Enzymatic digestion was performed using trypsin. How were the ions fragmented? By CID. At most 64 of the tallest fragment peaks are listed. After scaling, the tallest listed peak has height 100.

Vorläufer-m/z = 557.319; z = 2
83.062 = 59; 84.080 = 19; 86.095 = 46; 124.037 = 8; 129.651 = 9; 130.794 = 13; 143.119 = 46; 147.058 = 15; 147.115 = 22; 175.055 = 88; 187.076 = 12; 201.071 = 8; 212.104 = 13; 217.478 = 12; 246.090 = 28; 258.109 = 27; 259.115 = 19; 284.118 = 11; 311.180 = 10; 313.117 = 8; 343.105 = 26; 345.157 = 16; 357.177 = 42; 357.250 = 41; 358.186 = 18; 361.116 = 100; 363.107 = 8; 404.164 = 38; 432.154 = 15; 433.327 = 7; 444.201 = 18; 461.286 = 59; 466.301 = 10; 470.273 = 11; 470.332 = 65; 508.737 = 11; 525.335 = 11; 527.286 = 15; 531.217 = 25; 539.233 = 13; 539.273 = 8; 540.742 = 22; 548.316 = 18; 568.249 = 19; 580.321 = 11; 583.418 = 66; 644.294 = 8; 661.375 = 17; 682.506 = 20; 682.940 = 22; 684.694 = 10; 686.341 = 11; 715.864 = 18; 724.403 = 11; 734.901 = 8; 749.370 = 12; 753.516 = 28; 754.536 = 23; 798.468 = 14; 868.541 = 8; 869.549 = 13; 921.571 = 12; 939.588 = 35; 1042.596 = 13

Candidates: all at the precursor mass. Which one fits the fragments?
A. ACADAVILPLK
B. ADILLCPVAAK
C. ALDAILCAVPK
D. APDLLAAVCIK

Selected: A, ACADAVILPLK. For the b and y ions, the match counts are 13 for A, 2 for B, 2 for C and 2 for D.

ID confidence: very high
Explained peaks:
- 361.116: b4
- 175.055: b2
- 583.418: y5
- 470.332: y4
- 461.286: y9-H2O++
- 86.095: Imm-L/I
- 357.177: ADAV internal
- 357.250: y3
- 939.588: y9
- 753.516: y7
- 246.090: b3
- 258.109: ADA internal
- 343.105: b4-H2O
- 531.217: b6
- 147.115: y1
- 84.080: Imm-K-NH3
- 548.316: precursor-H2O++
- 432.154: b5
- 147.058: a2
- 1042.596: y10
- 921.571: y9-H2O
- 868.541: y8